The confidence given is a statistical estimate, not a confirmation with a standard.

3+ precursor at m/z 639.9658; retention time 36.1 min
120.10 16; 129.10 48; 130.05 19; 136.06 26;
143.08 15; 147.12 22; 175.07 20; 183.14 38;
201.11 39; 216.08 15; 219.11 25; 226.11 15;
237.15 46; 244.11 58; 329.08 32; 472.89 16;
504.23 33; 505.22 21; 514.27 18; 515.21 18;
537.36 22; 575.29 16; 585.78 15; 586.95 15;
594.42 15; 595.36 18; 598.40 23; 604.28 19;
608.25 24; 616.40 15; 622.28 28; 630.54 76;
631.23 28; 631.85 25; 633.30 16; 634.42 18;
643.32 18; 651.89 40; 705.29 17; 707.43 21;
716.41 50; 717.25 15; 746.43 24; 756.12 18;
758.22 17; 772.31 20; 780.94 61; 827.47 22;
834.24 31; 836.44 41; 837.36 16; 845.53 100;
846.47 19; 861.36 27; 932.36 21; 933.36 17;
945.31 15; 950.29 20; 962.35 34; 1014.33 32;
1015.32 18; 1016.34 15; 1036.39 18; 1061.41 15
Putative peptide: EVEEENDNLETE[+57.0215]VRR
Reliability: unlikely
Runners-up: EVEEEND[+57.0215]NLETEVRR - unlikely; EVEEENDNLE[+57.0215]TEVRR - unlikely
The doubt is over which residue is modified.
Measured neutral mass: 1916.876 Da
Explained peaks, taking the likeliest candidate: 175.07 is y1, 616.40 is y4, 716.41 is y11^2+, 780.94 is y12^2+, 845.53 is y13^2+, 201.11 is a2, 598.40 is y4-H2O or b5-H2O, 651.89 is y10^2+ or b11^2+

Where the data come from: Sample source (organism): Exaiptasia diaphana. Experimental condition: material: host tissue fraction (symbionts removed). Proteins were digested with trypsin. Run on Orbitrap Fusion Lumos, fragmented with HCD. Low-resolution MS/MS; allow 0.5 m/z on fragment masses.